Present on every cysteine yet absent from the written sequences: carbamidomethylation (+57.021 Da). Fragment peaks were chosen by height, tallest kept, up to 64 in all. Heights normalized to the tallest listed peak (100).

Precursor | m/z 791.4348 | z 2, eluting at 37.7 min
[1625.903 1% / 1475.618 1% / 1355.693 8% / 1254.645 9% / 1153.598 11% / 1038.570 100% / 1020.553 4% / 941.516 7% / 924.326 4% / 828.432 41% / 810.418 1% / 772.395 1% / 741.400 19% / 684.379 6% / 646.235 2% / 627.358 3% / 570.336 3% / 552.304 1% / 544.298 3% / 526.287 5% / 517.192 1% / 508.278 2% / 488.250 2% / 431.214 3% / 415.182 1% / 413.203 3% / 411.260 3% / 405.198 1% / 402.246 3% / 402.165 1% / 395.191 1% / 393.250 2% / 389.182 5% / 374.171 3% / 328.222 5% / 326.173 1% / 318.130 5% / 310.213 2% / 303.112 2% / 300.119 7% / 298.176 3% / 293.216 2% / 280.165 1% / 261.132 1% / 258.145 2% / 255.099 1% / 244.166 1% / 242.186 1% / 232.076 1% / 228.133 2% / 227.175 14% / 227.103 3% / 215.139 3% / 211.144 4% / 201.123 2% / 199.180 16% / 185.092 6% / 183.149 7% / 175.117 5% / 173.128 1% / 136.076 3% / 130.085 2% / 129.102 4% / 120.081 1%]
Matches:
- LLTTDPISGGGPAGGLR	99%
Modified residues: none; Chemical formula: C68H116N20O23; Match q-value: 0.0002; Measured neutral mass: 1580.855 Da; Stretches of unproven order: P12-A13, G14-L16
Peak labels: 173.128: IS-CO internal; 175.117: y_1; 183.149: PI-CO internal; 199.180: a_2; 201.123: IS internal; 211.144: PI internal; 215.139: LT internal; 227.175: b_2; 228.133: GGL internal; 258.145: ISG internal; 280.165: PIS-H2O internal; 298.176: PIS internal; 300.119: TTD-H2O internal; 310.213: b_3-H2O; 318.130: TTD internal; 326.173: DPI internal; 328.222: b_3; 402.246: y_4; 411.260: b_4-H2O; 413.203: DPIS internal; 415.182: TTDP internal; 431.214: LTTD internal; 526.287: b_5-H2O; 544.298: b_5; 570.336: y_6; 627.358: y_7; 684.379: y_8; 741.400: y_9; 810.418: y_10-H2O; 828.432: y_10; 941.516: y_11; 1020.553: y_12-H2O; 1038.570: y_12; 1153.598: y_13; 1254.645: y_14; 1355.693: y_15

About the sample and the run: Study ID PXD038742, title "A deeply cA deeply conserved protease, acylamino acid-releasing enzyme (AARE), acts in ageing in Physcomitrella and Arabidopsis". The sample: organism: Physcomitrella patens. Digestion protease: trypsin. Acquired on Q Exactive.